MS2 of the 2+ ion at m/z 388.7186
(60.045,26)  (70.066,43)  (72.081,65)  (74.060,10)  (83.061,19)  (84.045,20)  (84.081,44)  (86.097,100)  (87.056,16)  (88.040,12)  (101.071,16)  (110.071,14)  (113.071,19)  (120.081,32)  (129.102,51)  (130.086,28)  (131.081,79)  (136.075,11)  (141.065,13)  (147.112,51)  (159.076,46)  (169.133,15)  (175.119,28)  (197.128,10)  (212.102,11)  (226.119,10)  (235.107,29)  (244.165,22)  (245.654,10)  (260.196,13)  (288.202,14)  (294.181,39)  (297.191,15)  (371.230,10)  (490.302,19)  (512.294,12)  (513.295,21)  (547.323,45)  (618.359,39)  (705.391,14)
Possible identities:
1. ASAGPVFK [0.99]
Modified residues: none; Chemical formula: C36H57N9O10; Calculated mass: 775.4228 Da; Mass error: -0.2 ppm; Explained intensity: 63%; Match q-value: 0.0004; From protein: Cold shock domain-containing protein C2 (Csdc2, Q91YQ3); Location: 64-71; Species: Mus musculus; Measured neutral mass: 775.423 Da
Annotation: 131.081: a_2, 72.081: immonium V, 147.112: y_1, 129.102: y_1-H2O, 159.076: b_2, 547.323: y_5, 84.081: immonium K-NH3, 70.066: immonium P, 294.181: y_2, 618.359: y_6, 120.081: immonium F, 130.086: y_1-NH3, 60.045: immonium S, 490.302: y_4, 169.133: internal PV-CO, 705.391: y_7, 141.065: b_2-H2O, 212.102: b_3-H2O, 245.654: y_4++, 197.128: internal PV, 226.119: internal AGP

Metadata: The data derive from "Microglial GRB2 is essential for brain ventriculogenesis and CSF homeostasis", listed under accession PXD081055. Taxon: Mus musculus. Experimental condition: material: whole brain; genotype: microglia-specific Grb2 knockout (Cx3cr1-Cre Grb2 fl/fl); health: hydrocephalus. The protease here was trypsin. Instrument and fragmentation method: Q Exactive Plus, HCD.